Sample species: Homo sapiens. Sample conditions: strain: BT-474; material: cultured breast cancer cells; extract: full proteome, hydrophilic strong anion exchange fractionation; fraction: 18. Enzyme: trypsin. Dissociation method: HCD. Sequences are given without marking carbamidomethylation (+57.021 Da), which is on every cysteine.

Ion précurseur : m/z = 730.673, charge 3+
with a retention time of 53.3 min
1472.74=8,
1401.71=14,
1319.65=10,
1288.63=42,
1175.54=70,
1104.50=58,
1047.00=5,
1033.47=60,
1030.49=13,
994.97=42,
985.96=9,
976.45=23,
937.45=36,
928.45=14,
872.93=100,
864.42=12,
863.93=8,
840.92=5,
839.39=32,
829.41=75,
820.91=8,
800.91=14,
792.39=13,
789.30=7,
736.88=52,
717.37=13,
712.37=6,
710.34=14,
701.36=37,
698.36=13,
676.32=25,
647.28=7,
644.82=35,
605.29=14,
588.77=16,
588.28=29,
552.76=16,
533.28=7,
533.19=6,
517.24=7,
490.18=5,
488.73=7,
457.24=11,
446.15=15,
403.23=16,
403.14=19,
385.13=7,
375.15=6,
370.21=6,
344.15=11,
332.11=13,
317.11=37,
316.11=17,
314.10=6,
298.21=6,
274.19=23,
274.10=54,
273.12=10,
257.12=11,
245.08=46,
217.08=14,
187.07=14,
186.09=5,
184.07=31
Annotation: 872.93 y17^2, 829.41 y16^2, 1175.54 y11, 1033.47 y9, 1104.50 y10, 274.10 ESG internal, 736.88 y14^2, 245.08 DE internal, 1288.63 y12, 994.97 y19^2, 701.36 y13^2, 317.11 b3, 937.45 y18^2, 644.82 y12^2, 839.39 y7, 184.07 b2-H2O, 676.32 y6, 274.19 y2, 976.45 y8, 403.14 ADES internal, 316.11 ADE internal, 552.76 y10^2, 403.23 y3, 446.15 b4, 800.91 y15^2, 1401.71 y13, 187.07 AD internal, 605.29 y5, 217.08 ES internal, 928.45 y18-H2O^2, 792.39 y15-NH3^2, 1030.49 y20^2, 332.11 DES internal, 864.42 y17-NH3^2, 257.12 GQA internal, 344.15 SGQA internal, 273.12 SGQ internal, 985.96 y19-H2O^2, 820.91 y16-NH3^2, 1472.74 y14, 863.93 y17-H2O^2, 488.73 y8^2, 517.24 y9^2, 789.30 b8, 370.21 GQAL internal, 314.10 DES-H2O internal, 298.21 ALL internal, 186.09 GQ internal
Interpretation: (+43.01)-SADESGQALLAAGHYASDEVR (high)
Modifications: carbamylation on the N-terminus; Elemental formula: C90H140N28O36; Intensity explained: 88%; Backbone bonds with an ion: 18 of 20; Neutral mass: 2188.997 Da